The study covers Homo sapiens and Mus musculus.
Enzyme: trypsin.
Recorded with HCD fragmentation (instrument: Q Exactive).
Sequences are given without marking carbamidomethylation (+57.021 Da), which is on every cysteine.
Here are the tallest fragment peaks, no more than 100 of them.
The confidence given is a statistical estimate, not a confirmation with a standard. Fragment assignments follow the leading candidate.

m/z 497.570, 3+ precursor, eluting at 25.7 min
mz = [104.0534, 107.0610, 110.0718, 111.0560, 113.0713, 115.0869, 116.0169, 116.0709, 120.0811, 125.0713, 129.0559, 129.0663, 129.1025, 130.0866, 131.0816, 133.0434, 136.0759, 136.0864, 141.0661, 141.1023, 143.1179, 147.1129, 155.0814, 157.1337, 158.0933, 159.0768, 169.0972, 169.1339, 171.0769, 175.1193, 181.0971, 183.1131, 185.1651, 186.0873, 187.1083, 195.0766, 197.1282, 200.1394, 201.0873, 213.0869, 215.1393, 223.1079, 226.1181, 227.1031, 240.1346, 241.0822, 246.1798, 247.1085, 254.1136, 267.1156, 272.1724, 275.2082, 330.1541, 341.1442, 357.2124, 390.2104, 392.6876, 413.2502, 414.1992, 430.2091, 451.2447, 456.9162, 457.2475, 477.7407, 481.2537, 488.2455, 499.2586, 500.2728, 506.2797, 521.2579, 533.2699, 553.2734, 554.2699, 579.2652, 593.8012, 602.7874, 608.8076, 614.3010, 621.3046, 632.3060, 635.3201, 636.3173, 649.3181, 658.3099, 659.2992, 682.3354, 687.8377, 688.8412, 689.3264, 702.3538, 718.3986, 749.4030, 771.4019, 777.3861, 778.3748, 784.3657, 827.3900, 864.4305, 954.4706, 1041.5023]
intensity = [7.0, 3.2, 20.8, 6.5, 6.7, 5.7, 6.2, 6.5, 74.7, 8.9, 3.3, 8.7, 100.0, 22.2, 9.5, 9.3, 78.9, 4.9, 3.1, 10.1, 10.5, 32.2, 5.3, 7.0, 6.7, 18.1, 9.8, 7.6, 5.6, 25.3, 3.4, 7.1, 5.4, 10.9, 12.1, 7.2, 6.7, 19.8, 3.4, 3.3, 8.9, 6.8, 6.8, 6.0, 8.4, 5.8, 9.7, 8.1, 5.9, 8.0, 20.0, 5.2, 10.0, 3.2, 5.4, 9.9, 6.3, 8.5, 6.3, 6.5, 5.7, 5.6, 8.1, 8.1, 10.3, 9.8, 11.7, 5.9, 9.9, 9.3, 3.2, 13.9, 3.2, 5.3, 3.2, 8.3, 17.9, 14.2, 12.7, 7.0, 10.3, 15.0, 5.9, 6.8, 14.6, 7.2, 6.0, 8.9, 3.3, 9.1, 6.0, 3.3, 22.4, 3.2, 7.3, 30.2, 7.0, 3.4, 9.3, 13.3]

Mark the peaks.
129.1025 y1-H2O
130.0866 y1-NH3
131.0816 a2
133.0434 C(cam) immonium
136.0759 Y immonium
141.0661 b2-H2O
147.1129 y1
159.0768 b2
275.2082 y2
392.6876 y6²⁺
477.7407 y8²⁺
506.2797 y4
521.2579 y9²⁺
602.7874 y10²⁺
621.3046 y5
658.3099 y11-NH3²⁺
689.3264 b7-H2O
784.3657 y6
954.4706 y8
1041.5023 y9

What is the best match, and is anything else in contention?
TGQYSGIYDCAKK, probability 0.99

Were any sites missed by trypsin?
Missed cleavage count: 1; located after K12.